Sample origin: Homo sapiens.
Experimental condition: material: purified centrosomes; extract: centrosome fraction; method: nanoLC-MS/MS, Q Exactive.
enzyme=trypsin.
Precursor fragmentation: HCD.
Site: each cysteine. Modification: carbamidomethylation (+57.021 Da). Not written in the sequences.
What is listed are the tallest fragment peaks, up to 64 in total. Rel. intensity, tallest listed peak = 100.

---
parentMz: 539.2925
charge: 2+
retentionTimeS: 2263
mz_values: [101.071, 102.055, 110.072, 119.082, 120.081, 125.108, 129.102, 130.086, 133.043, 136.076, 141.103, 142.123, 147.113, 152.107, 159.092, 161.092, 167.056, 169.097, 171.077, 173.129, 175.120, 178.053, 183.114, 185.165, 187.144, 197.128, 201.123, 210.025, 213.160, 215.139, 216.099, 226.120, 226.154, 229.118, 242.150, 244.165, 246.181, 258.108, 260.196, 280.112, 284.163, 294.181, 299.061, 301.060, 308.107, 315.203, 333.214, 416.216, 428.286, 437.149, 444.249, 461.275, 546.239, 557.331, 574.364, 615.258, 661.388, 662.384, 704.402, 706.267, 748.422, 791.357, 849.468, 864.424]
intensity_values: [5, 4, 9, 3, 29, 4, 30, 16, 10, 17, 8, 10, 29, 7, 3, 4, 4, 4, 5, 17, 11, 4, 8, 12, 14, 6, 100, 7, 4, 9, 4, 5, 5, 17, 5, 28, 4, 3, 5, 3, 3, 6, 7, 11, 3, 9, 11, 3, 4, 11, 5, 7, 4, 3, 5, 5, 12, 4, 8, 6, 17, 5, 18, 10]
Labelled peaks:
147.11	y1
246.18	y2
333.21	y3
461.28	y4
574.36	y5
661.39	y6
748.42	y7
849.47	y8
229.12	b2
129.10	y1-H2O
130.09	y1-NH3
315.20	y3-H2O
444.25	y4-NH3
557.33	y5-NH3
201.12	a2
416.22	int(SSLQ)
101.07	immonium Q
Peptide call: DLTSSLQSVK
Match confidence: 99%
Modifications: none; Monoisotopic mass: 1076.5714 Da; Mass error: -0.8 ppm; From protein: Centrosomal protein of 128 kDa (CEP128, Q6ZU80); Position in protein: 699-708; Organism: Homo sapiens; Measured neutral mass: 1076.570 Da